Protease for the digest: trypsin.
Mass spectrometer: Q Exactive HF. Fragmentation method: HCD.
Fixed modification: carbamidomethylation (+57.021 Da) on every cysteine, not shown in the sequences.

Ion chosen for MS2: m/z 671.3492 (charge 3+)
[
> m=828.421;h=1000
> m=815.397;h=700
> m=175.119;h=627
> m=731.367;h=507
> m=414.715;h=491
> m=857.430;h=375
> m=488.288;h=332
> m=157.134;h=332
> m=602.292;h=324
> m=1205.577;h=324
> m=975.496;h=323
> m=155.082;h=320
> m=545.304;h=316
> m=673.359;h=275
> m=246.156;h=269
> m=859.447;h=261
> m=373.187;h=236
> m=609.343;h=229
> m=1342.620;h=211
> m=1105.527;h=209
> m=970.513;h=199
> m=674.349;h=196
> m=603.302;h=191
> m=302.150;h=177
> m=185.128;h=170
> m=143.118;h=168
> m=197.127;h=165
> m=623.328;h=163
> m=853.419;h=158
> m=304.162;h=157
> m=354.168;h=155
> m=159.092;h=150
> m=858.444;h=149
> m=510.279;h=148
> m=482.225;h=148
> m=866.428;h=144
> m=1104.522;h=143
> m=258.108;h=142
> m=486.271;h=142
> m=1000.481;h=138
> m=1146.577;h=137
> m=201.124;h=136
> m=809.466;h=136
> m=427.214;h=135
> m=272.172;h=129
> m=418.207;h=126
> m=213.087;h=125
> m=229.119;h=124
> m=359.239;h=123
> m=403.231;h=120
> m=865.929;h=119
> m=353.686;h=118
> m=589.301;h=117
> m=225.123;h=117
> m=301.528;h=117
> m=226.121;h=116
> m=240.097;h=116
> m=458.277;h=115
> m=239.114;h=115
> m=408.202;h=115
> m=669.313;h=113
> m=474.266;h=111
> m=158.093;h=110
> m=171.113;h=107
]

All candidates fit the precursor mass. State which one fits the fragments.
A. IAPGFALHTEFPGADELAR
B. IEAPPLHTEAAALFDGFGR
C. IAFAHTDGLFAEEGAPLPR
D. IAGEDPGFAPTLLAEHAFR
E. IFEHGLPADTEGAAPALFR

The answer is A. Tally of matched b and y ions: 16 for A, 1 for B, 4 for C, 2 for D and 1 for E.

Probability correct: 99%
Assigned peaks: internal-PG (155.08) | a_2 (157.13) | y_1-NH3 (158.09) | y_1 (175.12) | b_2 (185.13) | internal-APG (226.12) | internal-HT (239.11) | y_2 (246.16) | internal-PGF (302.15) | y_3 (359.24) | internal-APGF (373.19) | y_8++ (414.72) | a_5 (458.28) | b_5 (486.27) | y_4 (488.29) | y_5 (603.30) | internal-PGFALH (623.33) | y_6 (674.35) | y_7 (731.37) | y_8 (828.42) | y_16-NH3++ (857.43) | y_16++ (865.93) | y_16++ isotope (866.43) | y_9 (975.50) | y_10 (1104.52) | y_11 (1205.58) | y_12 (1342.62)